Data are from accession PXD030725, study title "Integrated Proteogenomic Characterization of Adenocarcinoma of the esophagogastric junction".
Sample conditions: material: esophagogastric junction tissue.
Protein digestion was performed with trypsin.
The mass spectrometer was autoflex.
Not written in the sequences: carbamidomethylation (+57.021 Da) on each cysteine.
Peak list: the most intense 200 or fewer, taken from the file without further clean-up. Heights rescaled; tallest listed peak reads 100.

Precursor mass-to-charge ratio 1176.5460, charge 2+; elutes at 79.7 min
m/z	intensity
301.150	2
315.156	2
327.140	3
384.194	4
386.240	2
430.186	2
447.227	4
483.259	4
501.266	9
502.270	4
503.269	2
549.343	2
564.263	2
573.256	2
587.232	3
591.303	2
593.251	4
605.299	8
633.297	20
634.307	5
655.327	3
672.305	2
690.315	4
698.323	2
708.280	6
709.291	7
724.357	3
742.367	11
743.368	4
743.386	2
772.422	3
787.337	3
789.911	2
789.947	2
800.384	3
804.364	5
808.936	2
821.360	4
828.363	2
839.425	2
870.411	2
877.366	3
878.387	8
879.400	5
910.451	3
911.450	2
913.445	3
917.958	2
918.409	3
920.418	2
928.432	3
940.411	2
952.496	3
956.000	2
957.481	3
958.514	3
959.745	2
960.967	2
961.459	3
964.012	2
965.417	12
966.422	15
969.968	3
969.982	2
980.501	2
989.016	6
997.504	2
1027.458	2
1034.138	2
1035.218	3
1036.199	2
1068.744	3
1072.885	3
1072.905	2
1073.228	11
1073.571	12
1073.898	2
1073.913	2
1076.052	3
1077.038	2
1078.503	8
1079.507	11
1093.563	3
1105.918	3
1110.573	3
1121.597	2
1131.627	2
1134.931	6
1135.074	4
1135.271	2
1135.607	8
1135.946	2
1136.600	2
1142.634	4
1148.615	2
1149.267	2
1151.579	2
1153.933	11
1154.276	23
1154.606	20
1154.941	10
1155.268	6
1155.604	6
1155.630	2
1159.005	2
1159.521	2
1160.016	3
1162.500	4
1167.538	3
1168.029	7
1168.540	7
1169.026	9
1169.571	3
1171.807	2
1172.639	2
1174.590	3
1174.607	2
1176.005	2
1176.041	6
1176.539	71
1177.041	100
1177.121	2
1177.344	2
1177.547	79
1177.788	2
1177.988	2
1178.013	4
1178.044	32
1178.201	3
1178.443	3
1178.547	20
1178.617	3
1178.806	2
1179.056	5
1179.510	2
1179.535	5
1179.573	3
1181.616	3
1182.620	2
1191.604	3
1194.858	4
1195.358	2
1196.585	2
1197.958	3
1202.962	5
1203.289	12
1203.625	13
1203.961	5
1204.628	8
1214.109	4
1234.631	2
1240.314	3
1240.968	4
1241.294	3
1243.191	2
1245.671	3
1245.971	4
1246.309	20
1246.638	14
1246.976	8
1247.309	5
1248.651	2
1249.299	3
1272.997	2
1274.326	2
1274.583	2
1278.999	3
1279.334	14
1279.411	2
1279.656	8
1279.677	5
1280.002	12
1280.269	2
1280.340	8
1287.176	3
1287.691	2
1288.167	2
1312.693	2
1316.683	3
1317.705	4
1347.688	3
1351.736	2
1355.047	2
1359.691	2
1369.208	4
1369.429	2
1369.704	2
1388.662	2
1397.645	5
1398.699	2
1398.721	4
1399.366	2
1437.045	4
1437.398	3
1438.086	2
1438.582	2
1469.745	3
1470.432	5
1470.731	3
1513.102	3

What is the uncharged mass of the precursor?
Result 2351.077 Da; calc: (m/z − 1.00728) × 2.

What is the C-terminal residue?
Lysine (K).

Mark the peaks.
b4 = 447.227, y5 = 593.251, a5 = 605.299, b5 = 633.297, b6-H2O = 672.305, b6 = 690.315, y6 = 708.280, b7-NH3 = 787.337, b7 = 804.364, y7 = 821.360, y8 = 878.387, b8 = 918.409, y9 = 965.417, y10 = 1078.503, precursor-H2O²⁺ = 1167.538, precursor-NH3²⁺ = 1168.029, precursor-NH3²⁺ 13C = 1168.540, precursor²⁺ = 1176.539, precursor²⁺ 13C = 1177.041, precursor²⁺ 13C2 = 1177.547, y11 = 1191.604, b11 = 1274.583

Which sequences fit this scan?
LADFWGNNNEILSGLDMEEGK - almost certain